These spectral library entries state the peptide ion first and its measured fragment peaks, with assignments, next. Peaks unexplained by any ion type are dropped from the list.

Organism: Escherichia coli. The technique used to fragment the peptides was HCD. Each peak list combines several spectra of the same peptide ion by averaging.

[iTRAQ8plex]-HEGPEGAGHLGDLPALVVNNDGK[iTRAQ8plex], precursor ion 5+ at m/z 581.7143
MZ:102.0555, int:263, ann:imm E
MZ:110.0717, int:589, ann:imm H
MZ:221.6384, int:72, ann:b1++
MZ:282.1821, int:101, ann:internal LPA
MZ:286.1601, int:66, ann:b2++
MZ:305.2093, int:424, ann:tag ion
MZ:314.6697, int:115, ann:b3++
MZ:427.7181, int:62, ann:b5++
MZ:442.2687, int:221, ann:b1
MZ:451.3157, int:867, ann:y1
MZ:487.9056, int:880, ann:b12+++
MZ:508.3370, int:619, ann:y2
MZ:520.2600, int:59, ann:b8++
MZ:520.7619, int:60, ann:b8++ isotope
MZ:525.6010, int:608, ann:b13+++
MZ:557.9509, int:322, ann:b14+++
MZ:571.3110, int:110, ann:b2
MZ:588.7873, int:313, ann:b9++
MZ:623.3654, int:237, ann:y3
MZ:645.3290, int:181, ann:b10++
MZ:731.3544, int:1000, ann:b12++
MZ:737.4091, int:215, ann:y4
MZ:778.8889, int:71, ann:b13-H2O++
MZ:787.8963, int:797, ann:b13++
MZ:834.4177, int:110, ann:y5-NH3
MZ:851.4467, int:165, ann:y5
MZ:871.9429, int:631, ann:b15++
MZ:928.4802, int:138, ann:b16++
MZ:1039.5032, int:96, ann:b8
Confidence: 0.99

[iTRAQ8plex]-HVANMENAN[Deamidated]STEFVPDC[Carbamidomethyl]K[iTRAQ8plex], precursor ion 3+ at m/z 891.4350
MZ:102.0560, int:34, ann:imm E
MZ:104.0538, int:25, ann:imm M
MZ:110.0725, int:54, ann:imm H
MZ:185.0931, int:58, ann:internal PD-CO
MZ:186.0894, int:49, ann:internal AN
MZ:213.0883, int:110, ann:internal PD
MZ:221.6391, int:31, ann:b1++
MZ:231.0977, int:104, ann:internal TE
MZ:249.1253, int:19, ann:internal EF-CO
MZ:271.1750, int:26, ann:b2++
MZ:277.1197, int:31, ann:internal EF
MZ:305.2120, int:202, ann:tag ion
MZ:306.6913, int:33, ann:b3++
MZ:363.7152, int:185, ann:b4++
MZ:373.1196, int:38, ann:internal PDC[Carbamidomethyl]
MZ:378.1682, int:42, ann:internal TEF
MZ:412.2191, int:257, ann:y4++
MZ:414.2759, int:113, ann:a1
MZ:429.2350, int:74, ann:b5++
MZ:442.2720, int:412, ann:b1
MZ:451.3182, int:204, ann:y1
MZ:493.7570, int:128, ann:b6++
MZ:513.3458, int:59, ann:a2
MZ:541.3413, int:281, ann:b2
MZ:542.2664, int:51, ann:b7-NH3++
MZ:550.7786, int:207, ann:b7++
MZ:586.2973, int:180, ann:b8++
MZ:611.3501, int:368, ann:y2
MZ:612.3740, int:177, ann:b3
MZ:635.2954, int:63, ann:b9-NH3++
MZ:643.8126, int:171, ann:b9++
MZ:678.3191, int:75, ann:b10-H2O++
MZ:678.8231, int:75, ann:b10-H2O++ isotope
MZ:687.3248, int:71, ann:b10++
MZ:711.3271, int:30, ann:y16+++
MZ:728.8504, int:96, ann:b11-H2O++
MZ:793.8648, int:75, ann:b12-NH3++
MZ:802.3726, int:55, ann:b12++
MZ:823.4314, int:1000, ann:y4
MZ:857.4645, int:96, ann:b5
MZ:922.5078, int:93, ann:y5
MZ:986.5093, int:171, ann:b6
MZ:1069.5681, int:58, ann:y6
MZ:1100.5442, int:83, ann:b7
MZ:1171.5802, int:79, ann:b8
MZ:1172.5831, int:91, ann:b8 isotope
MZ:1173.5718, int:43, ann:b8 2nd isotope
MZ:1286.6150, int:61, ann:b9
Confidence: 0.99

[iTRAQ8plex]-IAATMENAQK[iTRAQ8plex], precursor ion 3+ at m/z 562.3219
MZ:101.0715, int:176, ann:imm Q
MZ:102.0556, int:315, ann:imm E
MZ:104.0534, int:801, ann:imm M
MZ:297.1198, int:112, ann:internal ENA-H2O
MZ:305.2105, int:427, ann:tag ion
MZ:315.1296, int:50, ann:internal ENA
MZ:375.1339, int:50, ann:internal MEN
MZ:390.3003, int:113, ann:a1
MZ:418.2949, int:832, ann:b1
MZ:451.3165, int:1000, ann:y1
MZ:489.3326, int:607, ann:b2
MZ:532.3755, int:65, ann:a3
MZ:560.3696, int:617, ann:b3
MZ:579.3751, int:227, ann:y2
MZ:633.4206, int:53, ann:a4
MZ:643.4074, int:522, ann:b4-H2O
MZ:650.4134, int:178, ann:y3
MZ:661.4179, int:591, ann:b4
MZ:747.4315, int:51, ann:y4-NH3
MZ:764.4569, int:138, ann:y4
MZ:774.4467, int:92, ann:b5-H2O
MZ:792.4581, int:174, ann:b5
MZ:876.4742, int:57, ann:y5-NH3
MZ:893.5016, int:64, ann:y5
MZ:921.4994, int:203, ann:b6
MZ:1035.5406, int:79, ann:b7
Confidence: 0.99

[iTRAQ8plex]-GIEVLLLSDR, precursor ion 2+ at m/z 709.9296
MZ:102.0560, int:62, ann:imm E
MZ:157.1098, int:25, ann:y1-H2O
MZ:158.0936, int:115, ann:y1-NH3
MZ:175.1203, int:1000, ann:y1
MZ:273.1204, int:67, ann:y2-NH3
MZ:290.1482, int:56, ann:y2
MZ:305.2117, int:83, ann:tag ion
MZ:342.2041, int:45, ann:internal IEV
MZ:360.1534, int:91, ann:y3-NH3
MZ:362.2334, int:426, ann:b1
MZ:377.1810, int:87, ann:y3
MZ:447.3237, int:113, ann:a2
MZ:455.2912, int:26, ann:internal IEVL
MZ:473.2394, int:43, ann:y4-NH3
MZ:475.3183, int:150, ann:b2
MZ:490.2666, int:78, ann:y4
MZ:576.3664, int:39, ann:a3
MZ:603.3521, int:92, ann:y5
MZ:604.3618, int:275, ann:b3
MZ:675.4352, int:25, ann:a4
MZ:700.9274, int:35, ann:parent-H2O++
MZ:703.4322, int:211, ann:b4
MZ:716.4364, int:97, ann:y6
MZ:815.5068, int:155, ann:y7
MZ:816.5154, int:286, ann:b5
MZ:926.5392, int:39, ann:y8-H2O
MZ:929.6030, int:113, ann:b6
MZ:944.5495, int:196, ann:y8
MZ:1042.6873, int:26, ann:b7
MZ:1057.6334, int:104, ann:y9
MZ:1244.7502, int:31, ann:b9
Confidence: 0.99